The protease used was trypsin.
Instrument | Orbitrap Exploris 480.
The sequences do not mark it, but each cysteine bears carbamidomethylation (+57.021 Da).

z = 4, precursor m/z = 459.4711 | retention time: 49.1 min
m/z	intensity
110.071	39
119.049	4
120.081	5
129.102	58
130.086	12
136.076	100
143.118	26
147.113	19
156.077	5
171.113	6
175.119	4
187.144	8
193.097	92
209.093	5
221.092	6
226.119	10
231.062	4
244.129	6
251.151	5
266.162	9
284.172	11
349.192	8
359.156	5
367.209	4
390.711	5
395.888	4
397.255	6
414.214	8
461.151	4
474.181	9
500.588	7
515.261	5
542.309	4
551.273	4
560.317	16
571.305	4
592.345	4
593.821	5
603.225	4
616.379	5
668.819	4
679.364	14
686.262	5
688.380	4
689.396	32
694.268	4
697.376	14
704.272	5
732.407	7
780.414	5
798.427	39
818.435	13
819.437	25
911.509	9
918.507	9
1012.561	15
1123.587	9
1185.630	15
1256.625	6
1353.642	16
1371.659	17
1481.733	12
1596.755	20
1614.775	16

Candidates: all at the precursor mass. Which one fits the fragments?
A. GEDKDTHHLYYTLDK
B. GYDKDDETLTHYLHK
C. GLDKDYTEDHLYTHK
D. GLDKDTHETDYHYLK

Candidate B. Matched b and y ion counts: 1 for A, 16 for B, 4 for C and 3 for D.

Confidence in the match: secure
Matched peaks:
110.071 imm H
129.102 y1-H2O+
130.086 y1-NH3+
136.076 imm Y
147.113 y1+
193.097 a2+
221.092 b2+
231.062 internal DD
244.129 internal DK
251.151 internal LH
266.162 y2-H2O+
284.172 y2+
349.192 y5++
359.156 internal DKD
390.711 y6-H2O++
397.255 y3+
414.214 internal HYL
461.151 internal DDET
474.181 internal DKDD
500.588 y12+++
515.261 internal LTHY
542.309 y4-H2O+
551.273 internal HYLH
560.317 y4+
571.305 y9++
694.268 b6+
697.376 y5+
780.414 y6-H2O+
798.427 y6+
911.509 y7+
1012.561 y8+
1123.587 y9-H2O+
1256.625 y10+
1353.642 y11-H2O+
1371.659 y11+
1481.733 y12-H2O+
1596.755 y13-H2O+
1614.775 y13+